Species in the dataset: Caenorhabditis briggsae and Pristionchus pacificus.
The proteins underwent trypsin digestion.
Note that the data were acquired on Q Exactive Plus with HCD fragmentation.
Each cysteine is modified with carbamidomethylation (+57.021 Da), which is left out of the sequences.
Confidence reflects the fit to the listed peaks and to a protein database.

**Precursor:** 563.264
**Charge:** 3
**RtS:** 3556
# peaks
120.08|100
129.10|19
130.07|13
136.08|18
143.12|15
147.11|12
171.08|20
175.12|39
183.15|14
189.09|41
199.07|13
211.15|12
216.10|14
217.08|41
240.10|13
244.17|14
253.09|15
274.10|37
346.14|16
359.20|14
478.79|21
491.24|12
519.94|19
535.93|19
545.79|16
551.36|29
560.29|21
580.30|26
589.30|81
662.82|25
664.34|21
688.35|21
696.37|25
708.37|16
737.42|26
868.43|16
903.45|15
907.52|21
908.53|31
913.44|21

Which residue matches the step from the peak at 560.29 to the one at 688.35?
With a residue mass of 128.06, glutamine (Q) matches the gap of 128.06.

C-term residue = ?
The residue is arginine (R).

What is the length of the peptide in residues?
Length: 14 residues.

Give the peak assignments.
m/z 175.12: y1 +R
m/z 560.29: y4 +HFT
m/z 688.35: y5 +Q
m/z 545.79: y9++
m/z 589.30: y10++ +S
m/z 662.82: y11++ +M[+15.9949]
m/z 491.24: y12+++ +F
m/z 217.08: b2 +ES
m/z 580.30: y10-H2O++
m/z 199.07: b2-H2O
m/z 346.14: b3-H2O
m/z 189.09: a2
m/z 120.08: imm. F

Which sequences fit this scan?
ESFM[+15.9949]SSTTLQHFTR, very strong, 99%